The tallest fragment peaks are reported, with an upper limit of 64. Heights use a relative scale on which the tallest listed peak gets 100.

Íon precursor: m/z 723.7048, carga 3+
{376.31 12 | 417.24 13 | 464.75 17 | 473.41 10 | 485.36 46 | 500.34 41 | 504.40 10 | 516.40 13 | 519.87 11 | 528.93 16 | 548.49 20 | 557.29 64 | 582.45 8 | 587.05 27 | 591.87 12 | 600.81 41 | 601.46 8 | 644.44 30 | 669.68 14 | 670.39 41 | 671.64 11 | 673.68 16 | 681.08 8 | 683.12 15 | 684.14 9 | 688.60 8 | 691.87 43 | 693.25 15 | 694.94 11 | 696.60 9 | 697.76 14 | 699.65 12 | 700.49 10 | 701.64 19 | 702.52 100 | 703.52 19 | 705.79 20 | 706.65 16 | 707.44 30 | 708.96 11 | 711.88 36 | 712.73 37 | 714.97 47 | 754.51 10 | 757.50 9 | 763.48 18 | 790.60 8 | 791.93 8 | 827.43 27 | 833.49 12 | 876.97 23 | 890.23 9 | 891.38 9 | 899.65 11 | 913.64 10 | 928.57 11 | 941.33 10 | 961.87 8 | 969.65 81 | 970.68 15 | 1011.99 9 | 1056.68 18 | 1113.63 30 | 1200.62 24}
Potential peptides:
- [TMT6plex]-QAAPDDTQGSPDLGAVELR [99%]
Error: +0.6 ppm; Intensity explained: 43%; Bond coverage: 9 of 18; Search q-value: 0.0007; Source protein: Serine/threonine-protein kinase N1 (PKN1, Q16512); Protein positions: 196-214; Neutral mass: 2168.093 Da; Cleavage: one end was not made by the enzyme; Stretches of unproven order: Q1-A3, P4-T7, Q8-G9, P11-D12, E17-R19
Peak annotations: y3 (417.24) | y4 (516.40) | y6 (644.44) | y7 (757.50) | y9 (969.65) | y9(2+) (485.36) | y10 (1056.68) | b3 (500.34) | b7 (928.57) | b10 (1200.62) | b10(2+) (600.81) | b13(2+) (763.48) | b14(2+) (791.93) | b16(2+) (876.97) | b10-H2O(2+) (591.87) | b13-H2O(2+) (754.51) | y10(2+) or b8(2+) (528.93) | b9-H2O(2+) or y11-H2O(2+) (548.49) | b9(2+) or y11(2+) (557.29) | b6 or b15(2+) (827.43) | y11 or b9 (1113.63) | y9 isotope (970.68)

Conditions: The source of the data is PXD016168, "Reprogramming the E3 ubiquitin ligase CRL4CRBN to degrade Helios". Taxon: Homo sapiens. Sample details: run type: fraction series; strain: Jurkat; material: cells; health: T-cell acute lymphoblastic leukemia cell line; time: 4 hours; tmt channels: vehicle (DMSO) x3, ALV1 1 µM, ALV2 1 µM; fraction: 16. Protease: trypsin. Recorded with CID fragmentation (instrument: Orbitrap Fusion Lumos). The fragment scans are low resolution (about ±0.5 m/z).